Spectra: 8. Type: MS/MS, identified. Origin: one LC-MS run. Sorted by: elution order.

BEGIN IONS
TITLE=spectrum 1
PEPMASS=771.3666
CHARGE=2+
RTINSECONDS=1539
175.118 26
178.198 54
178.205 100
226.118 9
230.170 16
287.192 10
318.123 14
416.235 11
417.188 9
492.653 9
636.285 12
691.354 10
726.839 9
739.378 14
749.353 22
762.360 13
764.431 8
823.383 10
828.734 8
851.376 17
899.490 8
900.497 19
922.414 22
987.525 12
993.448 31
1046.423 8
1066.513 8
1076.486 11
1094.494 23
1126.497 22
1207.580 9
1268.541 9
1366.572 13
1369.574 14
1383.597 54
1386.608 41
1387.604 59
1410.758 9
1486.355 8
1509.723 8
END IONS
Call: (tmt)-GEGM(diox)SQAATIC(cam)R
Match probability: 90%
Annotation: 175.118 (y1) | 691.354 (y6) | 1126.497 (y10) | 287.192 (b1) | 416.235 (b2) | 636.285 (b4) | 851.376 (b6) | 922.414 (b7) | 993.448 (b8) | 1094.494 (b9) | 1207.580 (b10) | 318.123 (y2-NH3) | 1076.486 (b9-H2O) | 823.383 (a6) | 762.360 (precursor-H2O 2+) | 230.170 (cleaved tag)

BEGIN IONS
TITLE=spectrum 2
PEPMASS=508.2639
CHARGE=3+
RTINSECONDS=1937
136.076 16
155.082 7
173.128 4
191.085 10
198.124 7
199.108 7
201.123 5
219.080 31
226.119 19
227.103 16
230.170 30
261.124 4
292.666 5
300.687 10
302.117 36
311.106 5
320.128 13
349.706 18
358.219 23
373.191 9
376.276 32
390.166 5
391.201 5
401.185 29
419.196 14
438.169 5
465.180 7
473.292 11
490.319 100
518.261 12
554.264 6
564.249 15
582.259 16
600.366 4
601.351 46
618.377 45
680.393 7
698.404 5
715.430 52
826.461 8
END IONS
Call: M(ox)ATVYPEPQNK(tmt)
Match probability: 99%
Annotation: 376.276 (y1) | 490.319 (y2) | 618.377 (y3) | 715.430 (y4) | 358.219 (y4 2+) | 219.080 (b2) | 320.128 (b3) | 419.196 (b4) | 582.259 (b5) | 473.292 (y2-NH3) | 600.366 (y3-H2O) | 601.351 (y3-NH3) | 698.404 (y4-NH3) | 349.706 (y4-NH3 2+) | 826.461 (y5-H2O) | 155.082 (b2-CH4SO) | 302.117 (b3-H2O) | 401.185 (b4-H2O) | 518.261 (b5-CH4SO) | 564.249 (b5-H2O) | 191.085 (a2) | 391.201 (a4) | 554.264 (a5) | 173.128 (TV-CO internal) | 198.124 (PQ-CO internal) | 199.108 (PE-CO internal) | 201.123 (TV internal) | 226.119 (PQ internal) | 227.103 (PE internal) | 261.124 (YP internal) | 390.166 (YPE internal) | 136.076 (imm(Y)) | 230.170 (cleaved tag)

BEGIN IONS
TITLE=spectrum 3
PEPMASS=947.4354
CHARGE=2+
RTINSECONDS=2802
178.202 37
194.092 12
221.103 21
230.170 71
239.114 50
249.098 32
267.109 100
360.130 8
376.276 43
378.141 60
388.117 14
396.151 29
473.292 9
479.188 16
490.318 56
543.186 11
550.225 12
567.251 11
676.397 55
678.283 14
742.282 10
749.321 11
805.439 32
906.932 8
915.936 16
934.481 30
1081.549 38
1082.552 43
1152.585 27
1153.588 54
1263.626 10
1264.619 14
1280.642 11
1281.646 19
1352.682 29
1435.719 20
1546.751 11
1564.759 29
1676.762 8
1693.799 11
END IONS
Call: HEEM(ox)AQAFEEWNK(tmt)
Match probability: 99%
Annotation: 376.276 (y1) | 490.318 (y2) | 676.397 (y3) | 805.439 (y4) | 934.481 (y5) | 1081.549 (y6) | 1152.585 (y7) | 1280.642 (y8) | 267.109 (b2) | 396.151 (b3) | 543.186 (b4) | 742.282 (b6) | 473.292 (y2-NH3) | 1263.626 (y8-NH3) | 249.098 (b2-H2O) | 378.141 (b3-H2O) | 479.188 (b4-CH4SO) | 550.225 (b5-CH4SO) | 678.283 (b6-CH4SO) | 749.321 (b7-CH4SO) | 239.114 (a2) | 230.170 (cleaved tag) | 1082.552 (y6 M+1) | 1264.619 (y8-NH3 M+1)

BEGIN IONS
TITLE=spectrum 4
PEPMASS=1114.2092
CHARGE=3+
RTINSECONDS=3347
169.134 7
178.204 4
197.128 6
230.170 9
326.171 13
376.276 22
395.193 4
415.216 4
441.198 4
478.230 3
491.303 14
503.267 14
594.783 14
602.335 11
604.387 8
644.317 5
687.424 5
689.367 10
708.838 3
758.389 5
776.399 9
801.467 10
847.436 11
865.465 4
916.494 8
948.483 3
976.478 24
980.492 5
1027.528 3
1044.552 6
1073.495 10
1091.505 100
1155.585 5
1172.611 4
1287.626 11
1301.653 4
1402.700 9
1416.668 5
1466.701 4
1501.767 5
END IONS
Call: (tmt)-GTDVSSAEDPVESTAVVTEQQDNM(ox)IDK(tmt) selected as M+1
Match probability: 99%
Annotation: 376.276 (y1) | 491.303 (y2) | 604.387 (y3) | 865.465 (y5) | 980.492 (y6) | 1466.701 (y10) | 503.267 (b3) | 602.335 (b4) | 689.367 (b5) | 776.399 (b6) | 847.436 (b7) | 976.478 (b8) | 1091.505 (b9) | 1287.626 (b11) | 1416.668 (b12) | 687.424 (y4-CH4SO) | 801.467 (y5-CH4SO) | 916.494 (y6-CH4SO) | 1044.552 (y7-CH4SO) | 1172.611 (y8-CH4SO) | 1301.653 (y9-CH4SO) | 1402.700 (y10-CH4SO) | 1501.767 (y11-CH4SO) | 758.389 (b6-H2O) | 1073.495 (b9-H2O) | 948.483 (a8) | 169.134 (PV-CO internal) | 197.128 (PV internal) | 326.171 (PVE internal) | 441.198 (EDPV internal) | 230.170 (cleaved tag)

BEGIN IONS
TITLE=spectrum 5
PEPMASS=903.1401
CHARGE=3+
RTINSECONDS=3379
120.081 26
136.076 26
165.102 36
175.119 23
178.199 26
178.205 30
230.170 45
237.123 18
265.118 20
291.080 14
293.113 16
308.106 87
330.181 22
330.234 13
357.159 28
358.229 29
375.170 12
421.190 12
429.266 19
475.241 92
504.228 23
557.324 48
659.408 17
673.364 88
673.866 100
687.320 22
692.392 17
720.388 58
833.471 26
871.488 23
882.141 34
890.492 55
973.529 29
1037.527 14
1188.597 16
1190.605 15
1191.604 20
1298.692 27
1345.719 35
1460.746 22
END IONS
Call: (tmt)-QAQYLGM(ox)PIN(deam)GPFK(tmt)PDHYR
Match probability: 99%
Annotation: 175.119 (y1) | 475.241 (y3) | 687.320 (y5) | 1345.719 (y9) | 673.364 (y9 2+) | 1460.746 (y10) | 358.229 (b1) | 429.266 (b2) | 557.324 (b3) | 720.388 (b4) | 833.471 (b5) | 890.492 (b6) | 1037.527 (b7) | 973.529 (b7-CH4SO) | 1298.692 (b10-CH4SO) | 330.234 (a1) | 692.392 (a4) | 659.408 (GPFK(tmt) internal) | 120.081 (imm(F)) | 136.076 (imm(Y)) | 230.170 (cleaved tag) | 673.866 (y9 2+ M+1)

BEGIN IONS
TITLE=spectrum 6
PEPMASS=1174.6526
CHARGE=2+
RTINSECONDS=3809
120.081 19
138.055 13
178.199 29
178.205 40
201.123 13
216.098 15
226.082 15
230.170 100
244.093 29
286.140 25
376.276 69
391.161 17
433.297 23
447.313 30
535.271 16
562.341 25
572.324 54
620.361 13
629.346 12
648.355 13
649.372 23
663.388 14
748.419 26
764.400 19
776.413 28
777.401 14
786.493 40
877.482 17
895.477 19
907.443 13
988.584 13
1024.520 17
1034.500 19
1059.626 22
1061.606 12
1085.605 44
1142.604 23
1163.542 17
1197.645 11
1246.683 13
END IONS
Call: (tmt)-GIGN(deam)GFPM(ox)AAVVTTPEIAK(tmt)
Match probability: 85%
Annotation: 376.276 (y1) | 447.313 (y2) | 786.493 (y5) | 988.584 (y7) | 572.324 (b4) | 629.346 (b5) | 776.413 (b6) | 1197.645 (b11-CH4SO) | 748.419 (a6) | 286.140 (IGN(deam) internal) | 120.081 (imm(F)) | 230.170 (cleaved tag)

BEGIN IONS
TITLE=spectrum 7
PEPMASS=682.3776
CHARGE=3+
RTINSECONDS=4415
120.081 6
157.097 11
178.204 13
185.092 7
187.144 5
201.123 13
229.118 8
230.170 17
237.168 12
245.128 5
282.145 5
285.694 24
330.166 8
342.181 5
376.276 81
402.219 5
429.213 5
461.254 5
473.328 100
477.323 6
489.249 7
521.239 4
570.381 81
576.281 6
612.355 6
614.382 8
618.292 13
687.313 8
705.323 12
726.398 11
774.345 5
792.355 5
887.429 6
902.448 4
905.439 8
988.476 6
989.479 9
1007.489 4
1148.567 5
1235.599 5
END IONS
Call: SPPFFESLTLDLQPPK(tmt)
Match probability: 99%
Annotation: 376.276 (y1) | 473.328 (y2) | 237.168 (y2 2+) | 570.381 (y3) | 285.694 (y3 2+) | 185.092 (b2) | 282.145 (b3) | 429.213 (b4) | 576.281 (b5) | 705.323 (b6) | 792.355 (b7) | 905.439 (b8) | 687.313 (b6-H2O) | 774.345 (b7-H2O) | 887.429 (b8-H2O) | 988.476 (b9-H2O) | 157.097 (a2) | 201.123 (SL internal) | 229.118 (LD internal) | 245.128 (PF internal) | 330.166 (ESL internal) | 342.181 (PPF internal) | 489.249 (PPFF internal) | 521.239 (PFFE internal) | 618.292 (PPFFE internal) | 120.081 (imm(F)) | 230.170 (cleaved tag)

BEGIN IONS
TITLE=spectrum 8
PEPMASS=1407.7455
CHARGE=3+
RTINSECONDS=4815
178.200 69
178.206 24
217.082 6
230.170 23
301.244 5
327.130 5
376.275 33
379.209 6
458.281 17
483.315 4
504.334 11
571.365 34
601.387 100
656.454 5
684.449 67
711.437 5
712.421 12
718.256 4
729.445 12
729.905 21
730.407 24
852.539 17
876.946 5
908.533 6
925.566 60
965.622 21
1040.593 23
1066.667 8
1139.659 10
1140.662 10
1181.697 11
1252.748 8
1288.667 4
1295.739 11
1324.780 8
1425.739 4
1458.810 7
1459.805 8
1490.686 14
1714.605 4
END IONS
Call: (tmt)-VELLPALTDNYM(ox)YLIIDEDTQEAAIVDPVQPQK(tmt) selected as M+2
Match probability: 99%
Annotation: 376.275 (y1) | 504.334 (y2) | 601.387 (y3) | 729.445 (y4) | 925.566 (y6) | 1040.593 (y7) | 1139.659 (y8) | 1252.748 (y9) | 458.281 (b2) | 571.365 (b3) | 684.449 (b4) | 852.539 (b6) | 965.622 (b7) | 1066.667 (b8) | 1181.697 (b9) | 1295.739 (b10) | 1458.810 (b11) | 711.437 (y4-H2O) | 712.421 (y4-NH3) | 908.533 (y6-NH3) | 301.244 (a1) | 656.454 (a4) | 217.082 (TD internal) | 230.170 (cleaved tag) | 1140.662 (y8 M+1) | 1459.805 (b11 M+1)

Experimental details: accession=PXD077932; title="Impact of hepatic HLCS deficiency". Sample species: Mus musculus. Study of how liver-specific loss of the biotin ligase Hlcs, which removes all biotin-dependent carboxylation, changes the liver proteome. Livers of 24 h fasted Hlcs floxed mice injected with eGFP (control) or iCre virus were pooled in one TMT 10-plex set and fractionated into 24 fractions. Experimental condition: run type: fraction series; material: liver; genotype: Hlcs floxed; time: 24 h fasted; tmt mix: eGFP-injected control and iCre-injected Hlcs liver knockout; fraction: 6. Digestion: trypsin. Acquired on Orbitrap Fusion Lumos with HCD.